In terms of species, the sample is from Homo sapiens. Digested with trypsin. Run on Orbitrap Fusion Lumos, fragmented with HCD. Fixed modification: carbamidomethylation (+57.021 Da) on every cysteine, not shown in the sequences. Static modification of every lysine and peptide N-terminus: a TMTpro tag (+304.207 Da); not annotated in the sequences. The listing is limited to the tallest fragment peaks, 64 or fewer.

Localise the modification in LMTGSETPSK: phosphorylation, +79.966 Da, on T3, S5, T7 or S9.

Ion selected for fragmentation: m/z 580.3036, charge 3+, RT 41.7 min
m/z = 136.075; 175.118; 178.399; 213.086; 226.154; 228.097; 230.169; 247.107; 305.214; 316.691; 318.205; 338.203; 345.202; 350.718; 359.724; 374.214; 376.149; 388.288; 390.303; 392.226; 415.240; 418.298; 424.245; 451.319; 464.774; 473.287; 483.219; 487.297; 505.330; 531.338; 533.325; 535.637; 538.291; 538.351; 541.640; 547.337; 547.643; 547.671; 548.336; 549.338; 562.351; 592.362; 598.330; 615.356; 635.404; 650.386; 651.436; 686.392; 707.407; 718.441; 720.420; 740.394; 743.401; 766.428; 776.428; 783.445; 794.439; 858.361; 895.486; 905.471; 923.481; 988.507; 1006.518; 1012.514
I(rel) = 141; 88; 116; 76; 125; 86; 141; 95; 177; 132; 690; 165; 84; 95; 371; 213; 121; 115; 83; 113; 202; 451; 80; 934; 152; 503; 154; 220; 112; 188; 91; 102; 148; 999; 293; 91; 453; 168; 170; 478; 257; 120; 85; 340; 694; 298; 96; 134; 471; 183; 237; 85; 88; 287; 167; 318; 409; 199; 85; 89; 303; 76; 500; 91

So it is T7: LMTGSET[Phospho]PSK. Looking at b5 at 794.439 and b6 at 923.481, the match is with T7, not with S5. Modification at T7 explains y3 2+ at 318.205, y2 at 538.351 and y3 at 635.404; modification at S9 does not. b4 at 707.407, b5 at 794.439 and b6 at 923.481 can be matched with the modification on T7, but not with it on T3.

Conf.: 0.99
Labelled peaks: y2 538.351; y1 451.319; y3 635.404; y3 2+ 318.205; b7-H3PO4 1006.518; b2 549.338; b4 707.407; prec-H3PO4 3+ 547.643; b1 418.298; b5 794.439; y4-H3PO4 2+ 359.724; b6 923.481; b3 650.386; y4-H3PO4 718.441; tag ion 305.214; b5-H2O 776.428; b6-H2O 905.471; a6 895.486; a1 390.303; y5-H3PO4 2+ 424.245